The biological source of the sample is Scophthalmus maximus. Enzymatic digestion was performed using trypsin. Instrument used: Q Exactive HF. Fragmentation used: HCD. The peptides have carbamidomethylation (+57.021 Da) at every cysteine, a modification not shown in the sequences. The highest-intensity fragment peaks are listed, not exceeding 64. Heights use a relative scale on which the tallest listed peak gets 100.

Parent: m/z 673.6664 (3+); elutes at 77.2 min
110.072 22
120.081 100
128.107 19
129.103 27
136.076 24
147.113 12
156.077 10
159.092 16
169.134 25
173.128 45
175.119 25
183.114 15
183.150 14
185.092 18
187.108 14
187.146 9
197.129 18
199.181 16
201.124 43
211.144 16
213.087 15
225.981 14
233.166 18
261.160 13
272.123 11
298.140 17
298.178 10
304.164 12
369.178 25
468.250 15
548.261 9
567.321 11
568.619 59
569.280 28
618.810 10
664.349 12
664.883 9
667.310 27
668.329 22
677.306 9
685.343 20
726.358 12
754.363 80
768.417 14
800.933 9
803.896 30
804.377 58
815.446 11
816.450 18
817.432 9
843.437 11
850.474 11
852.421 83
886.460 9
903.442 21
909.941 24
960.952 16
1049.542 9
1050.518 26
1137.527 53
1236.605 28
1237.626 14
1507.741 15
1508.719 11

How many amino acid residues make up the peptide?
A total of 18 residues.

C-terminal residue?
Residue: arginine (R).

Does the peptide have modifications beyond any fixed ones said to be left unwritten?
None.

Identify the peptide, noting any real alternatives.
VTDPVGDVVSFVHSFEER, probability 99%

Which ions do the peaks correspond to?
175.119 [y1]; 304.164 [y2]; 667.310 [y5]; 804.377 [y6]; 903.442 [y7]; 1050.518 [y8]; 1137.527 [y9]; 569.280 [y9++]; 1236.605 [y10]; 618.810 [y10++]; 668.329 [y11++]; 1507.741 [y13]; 754.363 [y13++]; 803.896 [y14++]; 852.421 [y15++]; 568.619 [y15+++]; 909.941 [y16++]; 201.124 [b2]; 183.114 [b2-H2O]; 298.140 [b3-H2O]; 173.128 [a2]; 169.134 [int(PV-CO)]; 185.092 [int(DP-CO)]; 187.108 [int(VS)]; 197.129 [int(PV)]; 213.087 [int(DP)]; 272.123 [int(VGD)]; 369.178 [int(DPVG)]; 468.250 [int(PVGDV)]; 110.072 [immonium H]; 120.081 [immonium F]